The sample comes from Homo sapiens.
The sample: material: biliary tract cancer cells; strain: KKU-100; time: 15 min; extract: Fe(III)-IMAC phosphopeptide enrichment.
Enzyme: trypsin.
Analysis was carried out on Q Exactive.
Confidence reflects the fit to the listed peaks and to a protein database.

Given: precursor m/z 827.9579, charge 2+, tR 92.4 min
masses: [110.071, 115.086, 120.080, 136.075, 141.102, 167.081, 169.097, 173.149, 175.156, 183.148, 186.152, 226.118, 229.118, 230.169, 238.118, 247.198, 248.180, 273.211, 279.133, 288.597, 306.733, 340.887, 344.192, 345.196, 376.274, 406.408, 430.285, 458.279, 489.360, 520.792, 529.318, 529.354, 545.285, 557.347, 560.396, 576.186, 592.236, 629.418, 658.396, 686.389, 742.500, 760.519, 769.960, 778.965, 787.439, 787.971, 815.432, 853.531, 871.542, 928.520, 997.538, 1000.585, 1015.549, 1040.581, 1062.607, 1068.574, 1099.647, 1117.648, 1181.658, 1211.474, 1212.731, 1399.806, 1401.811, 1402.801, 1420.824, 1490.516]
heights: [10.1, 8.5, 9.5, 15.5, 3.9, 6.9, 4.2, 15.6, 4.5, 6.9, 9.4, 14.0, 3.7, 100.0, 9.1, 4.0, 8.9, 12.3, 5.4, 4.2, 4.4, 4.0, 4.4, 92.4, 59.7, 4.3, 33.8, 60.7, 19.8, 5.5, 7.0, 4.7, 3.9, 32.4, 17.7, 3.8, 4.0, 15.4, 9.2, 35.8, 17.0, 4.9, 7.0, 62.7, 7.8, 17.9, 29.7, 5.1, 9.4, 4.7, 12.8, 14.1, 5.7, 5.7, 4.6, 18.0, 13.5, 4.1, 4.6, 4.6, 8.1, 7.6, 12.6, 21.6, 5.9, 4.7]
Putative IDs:
1) [TMT6plex]-DIVEELS[Phospho]ALK[TMT6plex] - 0.99
Elemental formula: C65[13C]8H126N13[15N]2O25P | Theoretical neutral mass: 1653.8996 Da | Precursor error: +1.0 ppm | Bond coverage: 9 of 9 | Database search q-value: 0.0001 | Precursor neutral mass: 1653.901 Da | Order not fixed by the main ion series: none
Matched peaks: y1+ at 376.27 | y2+ at 489.36 | y3+ at 560.40 | b1+ at 345.20 | b2+ at 458.28 | b3+ at 557.35 | b4+ at 686.39 | b5+ at 815.43 | b6+ at 928.52 | y4-H3PO4+ at 629.42 | y5-H3PO4+ at 742.50 | y6-H3PO4+ at 871.54 | y7-H3PO4+ at 1000.59 | y8-H3PO4+ at 1099.65 | y9-H3PO4+ at 1212.73 | b7-H3PO4+ at 997.54 | b8-H3PO4+ at 1068.57 | b9-H3PO4+ at 1181.66 | a2+ at 430.29 | a3+ at 529.35 | a4+ at 658.40 | a5+ at 787.44 | p-H3PO4++ at 778.97 | internal VE at 229.12 | cleaved tag at 230.17